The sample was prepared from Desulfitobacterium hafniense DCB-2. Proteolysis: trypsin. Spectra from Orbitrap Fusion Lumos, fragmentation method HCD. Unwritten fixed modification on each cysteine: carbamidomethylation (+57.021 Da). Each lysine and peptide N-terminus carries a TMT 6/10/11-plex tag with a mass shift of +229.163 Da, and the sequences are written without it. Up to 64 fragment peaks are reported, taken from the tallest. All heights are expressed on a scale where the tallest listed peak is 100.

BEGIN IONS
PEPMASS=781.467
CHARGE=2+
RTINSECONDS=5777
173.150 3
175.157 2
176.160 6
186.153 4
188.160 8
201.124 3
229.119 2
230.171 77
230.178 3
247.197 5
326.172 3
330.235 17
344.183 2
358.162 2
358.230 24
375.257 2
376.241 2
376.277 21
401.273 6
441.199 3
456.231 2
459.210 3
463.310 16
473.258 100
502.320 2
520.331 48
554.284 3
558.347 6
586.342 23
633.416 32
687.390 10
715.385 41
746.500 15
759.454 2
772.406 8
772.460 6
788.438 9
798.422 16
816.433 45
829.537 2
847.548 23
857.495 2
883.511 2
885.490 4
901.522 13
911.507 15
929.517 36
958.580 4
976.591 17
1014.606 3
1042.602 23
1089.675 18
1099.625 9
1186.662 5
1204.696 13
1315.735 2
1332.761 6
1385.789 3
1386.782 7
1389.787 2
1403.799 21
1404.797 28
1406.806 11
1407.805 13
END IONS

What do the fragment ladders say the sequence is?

A neutral mass of 1560.919 Da follows from the precursor at m/z 781.467 with charge 2+.

y series read C-terminus first; origin at water plus a proton (19.018):
y1 376.277: +357.259 = K(+229.16)
y2 463.310: +87.033 = S
y3 520.331: +57.021 = G
y4 633.416: +113.085 = L/I
y5 746.500: +113.084 = L/I
y6 847.548: +101.048 = T
y7 976.591: +129.043 = E
y8 1089.675: +113.084 = L/I
y9 1204.696: +115.021 = D
Last y ion to MH+: 357.23 = Q with the terminal +229.16

Beginning at a proton (1.007), read the b ions from the N-terminus:
b1 358.230: +357.223 = Q with the terminal +229.16
b2 473.258: +115.028 = D
b3 586.342: +113.084 = L/I
b4 715.385: +129.043 = E
b5 816.433: +101.048 = T
b6 929.517: +113.084 = L/I
b7 1042.602: +113.085 = L/I
b8 1099.625: +57.023 = G
b9 1186.662: +87.037 = S
From the final b ion to the whole peptide (MH+ minus water): 357.25 = K(+229.16)

The peptide that matches is QDIETLLGSK, with a calculated mass of 1560.913 Da. The steps do not tell L from I, so the letters chosen there are not shown by the ladders.

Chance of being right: 99%
Peak labels: int(DI-CO) 201.124; int(DI) 229.119; intact tag 230.171; int(IET-H2O) 326.172; a1 330.235; int(IET) 344.183; int(DIE) 358.162; b1 358.230; y1 376.277; b2-NH3 456.231; int(DIET) 459.210; y2 463.310; b2 473.258; y3-H2O 502.320; y3 520.331; a3 558.347; b3 586.342; y4 633.416; a4 687.390; b4 715.385; y5 746.500; p-H2O++ 772.460; a5 788.438; b5-H2O 798.422; b5 816.433; y6-H2O 829.537; y6 847.548; a6 901.522; b6-H2O 911.507; b6 929.517; y7-H2O 958.580; y7 976.591; a7 1014.606; b7 1042.602; y8 1089.675; b8 1099.625; b9 1186.662; y9 1204.696